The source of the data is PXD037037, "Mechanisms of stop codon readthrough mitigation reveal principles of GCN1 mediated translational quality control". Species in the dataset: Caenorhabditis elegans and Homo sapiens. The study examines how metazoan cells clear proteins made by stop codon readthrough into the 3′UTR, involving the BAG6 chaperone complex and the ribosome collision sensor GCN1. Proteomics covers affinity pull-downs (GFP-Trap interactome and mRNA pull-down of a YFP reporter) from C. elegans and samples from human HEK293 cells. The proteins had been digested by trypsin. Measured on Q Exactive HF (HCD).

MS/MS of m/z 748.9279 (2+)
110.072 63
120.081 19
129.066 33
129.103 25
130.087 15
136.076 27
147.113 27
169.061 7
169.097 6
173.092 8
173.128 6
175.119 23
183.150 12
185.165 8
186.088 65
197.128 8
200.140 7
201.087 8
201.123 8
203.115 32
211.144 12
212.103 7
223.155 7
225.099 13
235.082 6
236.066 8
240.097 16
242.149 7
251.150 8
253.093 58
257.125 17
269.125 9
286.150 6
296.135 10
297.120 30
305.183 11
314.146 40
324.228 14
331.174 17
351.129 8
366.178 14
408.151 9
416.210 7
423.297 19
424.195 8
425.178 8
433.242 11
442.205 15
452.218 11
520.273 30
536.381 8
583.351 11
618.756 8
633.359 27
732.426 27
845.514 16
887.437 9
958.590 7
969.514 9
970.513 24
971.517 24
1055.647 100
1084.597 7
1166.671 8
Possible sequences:
1. GAGQQPIIVLSQGTK: confident
Molecular formula: C65H113N19O21
Monoisotopic mass: 1495.8358 Da
Mass error: +3.6 ppm
Intensity explained: 56%
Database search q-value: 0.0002
Protein match: T-complex protein 1 subunit gamma (cct-3, Q9N4J8)
Location: 3-17
Taxon: Caenorhabditis elegans
Precursor neutral mass: 1495.841 Da
Order not shown by the fragments: G1-A2, G13-T14
Annotation: {"129.066": "b_2", "129.103": "y_1-H2O", "130.087": "y_1-NH3", "147.113": "y_1", "173.128": "internal LS-CO", "183.150": "internal PI-CO", "186.088": "b_3", "201.123": "internal LS", "211.144": "internal PI", "257.125": "internal QQ", "286.150": "a_4", "296.135": "b_4-H2O", "297.120": "b_4-NH3", "305.183": "y_3", "314.146": "b_4", "324.228": "internal PII", "423.297": "internal PIIV", "424.195": "b_5-H2O", "425.178": "b_5-NH3", "433.242": "y_4", "442.205": "b_5", "520.273": "y_5", "536.381": "internal PIIVL", "583.351": "y_11-H2O++", "633.359": "y_6", "732.426": "y_7", "845.514": "y_8", "958.590": "y_9", "1055.647": "y_10", "1166.671": "y_11-NH3"}